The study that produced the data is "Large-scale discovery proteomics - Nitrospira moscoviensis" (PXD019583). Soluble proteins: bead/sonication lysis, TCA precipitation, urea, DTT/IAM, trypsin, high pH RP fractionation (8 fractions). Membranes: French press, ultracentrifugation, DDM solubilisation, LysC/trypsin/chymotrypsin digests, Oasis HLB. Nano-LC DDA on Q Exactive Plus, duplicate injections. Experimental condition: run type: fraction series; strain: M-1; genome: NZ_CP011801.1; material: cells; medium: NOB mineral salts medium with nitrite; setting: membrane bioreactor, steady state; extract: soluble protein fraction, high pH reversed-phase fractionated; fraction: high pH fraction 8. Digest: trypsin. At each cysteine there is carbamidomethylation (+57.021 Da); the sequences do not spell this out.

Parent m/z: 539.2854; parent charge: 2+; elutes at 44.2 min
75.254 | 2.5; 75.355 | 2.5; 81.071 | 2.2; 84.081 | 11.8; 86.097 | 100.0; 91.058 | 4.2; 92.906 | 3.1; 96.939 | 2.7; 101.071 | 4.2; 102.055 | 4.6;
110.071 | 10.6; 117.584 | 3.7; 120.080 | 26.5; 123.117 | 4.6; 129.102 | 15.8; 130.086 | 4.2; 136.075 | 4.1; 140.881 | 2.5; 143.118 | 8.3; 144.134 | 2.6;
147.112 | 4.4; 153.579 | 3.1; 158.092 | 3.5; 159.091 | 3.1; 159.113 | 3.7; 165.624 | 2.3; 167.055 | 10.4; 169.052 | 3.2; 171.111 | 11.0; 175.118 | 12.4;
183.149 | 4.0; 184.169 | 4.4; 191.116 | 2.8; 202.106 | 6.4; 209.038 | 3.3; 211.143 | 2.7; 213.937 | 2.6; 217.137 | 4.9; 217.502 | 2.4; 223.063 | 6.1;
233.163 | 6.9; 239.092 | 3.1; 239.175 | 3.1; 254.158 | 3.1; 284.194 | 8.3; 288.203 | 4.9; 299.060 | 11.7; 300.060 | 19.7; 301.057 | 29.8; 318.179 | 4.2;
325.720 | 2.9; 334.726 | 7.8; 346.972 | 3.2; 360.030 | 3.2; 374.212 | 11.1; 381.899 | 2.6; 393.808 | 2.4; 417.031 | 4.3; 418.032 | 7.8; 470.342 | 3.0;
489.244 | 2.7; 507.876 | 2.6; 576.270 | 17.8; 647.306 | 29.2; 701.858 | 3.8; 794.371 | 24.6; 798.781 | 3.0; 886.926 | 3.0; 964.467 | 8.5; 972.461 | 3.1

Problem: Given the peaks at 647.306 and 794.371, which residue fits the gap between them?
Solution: A gap of 147.065 fits phenylalanine (F), residue mass 147.068.

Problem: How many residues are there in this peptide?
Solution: The peptide has 10 residues.

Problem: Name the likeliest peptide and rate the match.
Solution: LGLFASDQAR
Reliability: 99%

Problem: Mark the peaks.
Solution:
86.097: imm(L/I)
647.306: y6
120.080: imm(F)
794.371: y7
576.270: y5
175.118: y1
374.212: y3
171.111: b2
964.467: y9
284.194: b3
143.118: a2
318.179: internal-GLF
101.071: imm(Q)
158.092: y1-NH3
489.244: y4

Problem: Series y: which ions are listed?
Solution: y1, y3, y4, y5, y6, y7 and y9.

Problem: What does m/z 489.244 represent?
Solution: m/z 489.244 is labelled y4, which refers to the last 4 residues (DQAR), charge 1+.

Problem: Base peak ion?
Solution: The ion observed at m/z 86.097 is imm(L/I). It represents the immonium ion of leucine or isoleucine.